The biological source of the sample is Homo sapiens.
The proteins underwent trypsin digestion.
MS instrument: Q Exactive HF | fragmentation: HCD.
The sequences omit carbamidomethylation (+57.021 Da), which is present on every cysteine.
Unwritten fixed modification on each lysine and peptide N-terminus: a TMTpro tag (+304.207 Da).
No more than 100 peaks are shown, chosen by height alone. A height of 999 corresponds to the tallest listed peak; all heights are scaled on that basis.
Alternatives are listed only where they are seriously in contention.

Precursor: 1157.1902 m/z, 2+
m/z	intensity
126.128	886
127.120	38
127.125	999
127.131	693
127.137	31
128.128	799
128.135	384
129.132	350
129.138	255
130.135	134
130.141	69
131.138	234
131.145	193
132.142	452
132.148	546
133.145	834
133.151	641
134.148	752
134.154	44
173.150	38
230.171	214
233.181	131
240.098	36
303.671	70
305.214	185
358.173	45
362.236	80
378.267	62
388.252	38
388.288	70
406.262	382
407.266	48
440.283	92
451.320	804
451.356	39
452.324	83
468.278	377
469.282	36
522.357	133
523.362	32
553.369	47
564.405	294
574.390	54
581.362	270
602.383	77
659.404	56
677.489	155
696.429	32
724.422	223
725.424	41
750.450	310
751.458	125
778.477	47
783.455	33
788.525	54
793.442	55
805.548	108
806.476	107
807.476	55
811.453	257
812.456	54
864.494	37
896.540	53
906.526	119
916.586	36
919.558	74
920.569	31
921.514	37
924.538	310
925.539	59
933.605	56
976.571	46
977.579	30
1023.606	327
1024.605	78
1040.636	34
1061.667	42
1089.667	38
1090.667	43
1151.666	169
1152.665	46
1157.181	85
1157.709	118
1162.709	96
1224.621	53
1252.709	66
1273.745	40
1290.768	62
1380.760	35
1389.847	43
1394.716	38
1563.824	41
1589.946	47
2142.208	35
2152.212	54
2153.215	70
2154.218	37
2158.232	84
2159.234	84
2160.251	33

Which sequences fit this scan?
  YLE(+14.02)SLVQTQQQLIK [90%]

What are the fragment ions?
451.320 [y1], 564.405 [y2], 677.489 [y3], 805.548 [y4], 933.605 [y5], 1061.667 [y6], 1162.709 [y7], 1290.768 [y8], 1389.847 [y9], 1589.946 [y11], 468.278 [b1], 581.362 [b2], 724.422 [b3], 811.453 [b4], 924.538 [b5], 1023.606 [b6], 1151.666 [b7], 1252.709 [b8], 1380.760 [b9], 788.525 [y4-17], 916.586 [y5-17], 1273.745 [y8-17], 793.442 [b4-18], 906.526 [b5-18], 440.283 [a1], 553.369 [a2], 696.429 [a3], 783.455 [a4], 896.540 [a5], 1157.181 [precursor(2+)], 358.173 [internal QTQ], 305.214 [cleaved tag], 126.128 [reporter], 127.120 [reporter], 127.125 [reporter], 127.131 [reporter], 127.137 [reporter], 128.128 [reporter], 128.135 [reporter], 129.132 [reporter], 129.138 [reporter], 130.135 [reporter], 130.141 [reporter], 131.138 [reporter], 131.145 [reporter], 132.142 [reporter], 132.148 [reporter], 133.145 [reporter], 133.151 [reporter], 134.148 [reporter], 134.154 [reporter], 452.324 [y1 isotope], 469.282 [b1 isotope], 725.424 [b3 isotope], 812.456 [b4 isotope], 925.539 [b5 isotope], 1024.605 [b6 isotope], 1152.665 [b7 isotope]

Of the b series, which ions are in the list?
b1, b2, b3, b4, b5, b6, b7, b8 and b9.